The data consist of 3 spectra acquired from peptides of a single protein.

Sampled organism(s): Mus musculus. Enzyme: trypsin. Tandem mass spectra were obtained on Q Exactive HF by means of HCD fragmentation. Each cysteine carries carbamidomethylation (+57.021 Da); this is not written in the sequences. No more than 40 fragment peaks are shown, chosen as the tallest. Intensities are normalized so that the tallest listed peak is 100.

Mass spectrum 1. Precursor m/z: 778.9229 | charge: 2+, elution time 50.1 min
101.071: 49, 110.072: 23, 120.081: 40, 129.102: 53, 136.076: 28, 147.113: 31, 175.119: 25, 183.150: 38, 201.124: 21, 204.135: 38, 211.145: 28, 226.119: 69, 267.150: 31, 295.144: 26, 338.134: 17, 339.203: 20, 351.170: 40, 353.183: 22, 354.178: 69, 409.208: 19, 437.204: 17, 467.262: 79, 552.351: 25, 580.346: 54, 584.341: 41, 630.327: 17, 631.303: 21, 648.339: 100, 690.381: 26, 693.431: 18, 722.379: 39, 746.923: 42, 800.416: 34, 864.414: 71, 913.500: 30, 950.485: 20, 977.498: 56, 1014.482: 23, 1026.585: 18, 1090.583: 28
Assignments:
y1	147.113
y2	204.135
y3	351.170
y6	648.339
y8	864.414
y9	977.498
y10	1090.583
y13++	722.379
b2	211.145
b3	339.203
b4	467.262
b5	580.346
b6	693.431
y1-H2O	129.102
y6-CH4SO	584.341
y6-H2O	630.327
y8-CH4SO	800.416
y9-CH4SO	913.500
y10-CH4SO	1026.585
y13-CH4SO++	690.381
a2	183.150
a5	552.351
prec-CH4SO++	746.923
int(LS)	201.124
int(PQ)	226.119
int(PQQ)	354.178
imm(Q)	101.071
Rank 1: LPQQLLSEPSLM(+15.99)GK (99%)

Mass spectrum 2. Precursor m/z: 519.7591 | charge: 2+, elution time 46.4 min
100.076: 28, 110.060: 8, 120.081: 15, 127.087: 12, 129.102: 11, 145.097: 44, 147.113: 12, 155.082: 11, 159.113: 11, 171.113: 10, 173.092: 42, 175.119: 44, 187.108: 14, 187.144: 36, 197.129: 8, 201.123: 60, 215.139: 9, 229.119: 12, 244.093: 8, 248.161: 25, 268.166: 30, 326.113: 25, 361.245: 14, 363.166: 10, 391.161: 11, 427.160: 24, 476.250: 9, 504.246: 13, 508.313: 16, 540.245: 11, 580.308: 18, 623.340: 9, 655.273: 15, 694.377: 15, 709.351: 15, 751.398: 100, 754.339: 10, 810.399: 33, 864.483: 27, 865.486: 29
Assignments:
y1	175.119
y4	580.308
y5	709.351
y6	810.399
b2	229.119
a2	201.123
Rank 1: DLTEELYR (95%)

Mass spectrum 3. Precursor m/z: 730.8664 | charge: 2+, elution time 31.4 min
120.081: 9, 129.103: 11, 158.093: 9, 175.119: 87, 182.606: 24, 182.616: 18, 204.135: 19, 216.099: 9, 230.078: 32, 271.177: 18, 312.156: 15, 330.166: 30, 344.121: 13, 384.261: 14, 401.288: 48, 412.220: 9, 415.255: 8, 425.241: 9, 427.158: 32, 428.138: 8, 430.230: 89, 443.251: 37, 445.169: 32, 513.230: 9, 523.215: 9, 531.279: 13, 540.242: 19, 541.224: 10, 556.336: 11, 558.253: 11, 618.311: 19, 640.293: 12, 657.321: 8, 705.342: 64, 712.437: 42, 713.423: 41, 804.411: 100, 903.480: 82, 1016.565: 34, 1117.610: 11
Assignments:
y2	204.135
y4	430.230
y5	531.279
y6	618.311
y7	705.342
y8	804.411
y9	903.480
y10	1016.565
y11	1117.610
b2	230.078
b3	344.121
b4	445.169
b5	558.253
b6	657.321
y1-H2O	129.103
y4-H2O	412.220
b4-H2O	427.158
b4-NH3	428.138
b5-H2O	540.242
b5-NH3	541.224
b6-NH3	640.293
int(NT)	216.099
Rank 1: NDNTLVVSSTPEGK (99%)

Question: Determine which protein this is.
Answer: E3 ubiquitin-protein ligase RNF213 (Rnf213, E9Q555).